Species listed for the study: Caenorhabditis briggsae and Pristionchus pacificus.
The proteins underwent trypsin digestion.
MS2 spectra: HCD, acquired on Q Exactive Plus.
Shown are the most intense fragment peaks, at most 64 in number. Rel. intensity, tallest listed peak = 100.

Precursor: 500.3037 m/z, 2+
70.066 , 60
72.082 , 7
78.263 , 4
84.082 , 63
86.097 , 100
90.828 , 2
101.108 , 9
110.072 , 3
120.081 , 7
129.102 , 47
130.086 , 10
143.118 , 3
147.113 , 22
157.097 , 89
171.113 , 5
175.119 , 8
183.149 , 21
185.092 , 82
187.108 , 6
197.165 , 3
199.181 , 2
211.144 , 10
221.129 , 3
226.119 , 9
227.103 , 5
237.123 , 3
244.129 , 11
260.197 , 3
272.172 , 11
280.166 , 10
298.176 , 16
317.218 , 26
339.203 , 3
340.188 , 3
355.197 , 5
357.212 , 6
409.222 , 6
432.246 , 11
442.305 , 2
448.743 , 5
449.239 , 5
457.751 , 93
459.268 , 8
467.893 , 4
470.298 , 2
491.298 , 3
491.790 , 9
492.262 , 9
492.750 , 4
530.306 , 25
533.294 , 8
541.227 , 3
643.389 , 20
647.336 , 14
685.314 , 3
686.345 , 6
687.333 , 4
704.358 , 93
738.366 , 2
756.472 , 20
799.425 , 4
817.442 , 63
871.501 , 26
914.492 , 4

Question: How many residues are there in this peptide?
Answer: The peptide is 9 residues long.

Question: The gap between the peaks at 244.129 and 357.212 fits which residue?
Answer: Peak-to-peak difference 113.083; matches leucine or isoleucine (L/I), residue mass 113.084.

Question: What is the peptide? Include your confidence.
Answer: KDLLAANVR (prob. 0.99)

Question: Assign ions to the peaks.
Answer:
175.119 y_1
459.268 y_4
530.306 y_5
643.389 y_6
756.472 y_7
871.501 y_8
244.129 b_2
357.212 b_3
470.298 b_4
226.119 b_2-H2O
227.103 b_2-NH3
339.203 b_3-H2O
340.188 b_3-NH3
298.176 b_6-NH3²⁺
355.197 b_7-NH3²⁺
101.108 a_1
442.305 a_4
491.298 precursor-H2O²⁺
491.790 precursor-NH3²⁺
72.082 imm. V
84.082 imm. K-NH3
86.097 imm. L/I

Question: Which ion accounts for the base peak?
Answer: At m/z 86.097 the ion is imm. L/I, which denotes the immonium ion of leucine or isoleucine.

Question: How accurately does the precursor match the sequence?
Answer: By calculation the m/z is 500.3009, which means an error of +5.6 ppm.

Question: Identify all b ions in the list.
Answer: b2, b3 and b4.

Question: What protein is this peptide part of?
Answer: Malate dehydrogenase (WBGene00118357, A0A2A6CAB5, Pristionchus pacificus), residues 99 to 107.